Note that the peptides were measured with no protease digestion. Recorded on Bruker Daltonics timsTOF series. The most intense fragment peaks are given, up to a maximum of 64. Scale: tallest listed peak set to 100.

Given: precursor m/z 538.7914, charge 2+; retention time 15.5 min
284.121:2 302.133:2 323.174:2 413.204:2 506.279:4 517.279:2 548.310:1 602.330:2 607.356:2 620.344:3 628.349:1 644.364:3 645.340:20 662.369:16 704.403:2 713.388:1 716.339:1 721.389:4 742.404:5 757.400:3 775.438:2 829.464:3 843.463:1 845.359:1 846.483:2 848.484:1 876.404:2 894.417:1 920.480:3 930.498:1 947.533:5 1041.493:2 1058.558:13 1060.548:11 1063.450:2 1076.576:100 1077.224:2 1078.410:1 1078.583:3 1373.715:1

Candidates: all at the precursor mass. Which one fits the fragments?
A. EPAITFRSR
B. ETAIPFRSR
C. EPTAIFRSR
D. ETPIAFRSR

B fits best. b and y ions matched: 1 for A, 5 for B, 1 for C and 2 for D.

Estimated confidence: very high, 99%
Peak annotations:
- b3-H2O, 284.121
- b3, 302.133
- y5-NH3++, 323.174
- y5-H2O, 644.364
- y5-NH3, 645.340
- y5, 662.369
- y6, 775.438
- y7-NH3, 829.464
- y7, 846.483
- y8-NH3, 930.498
- y8, 947.533
- prec, 1076.576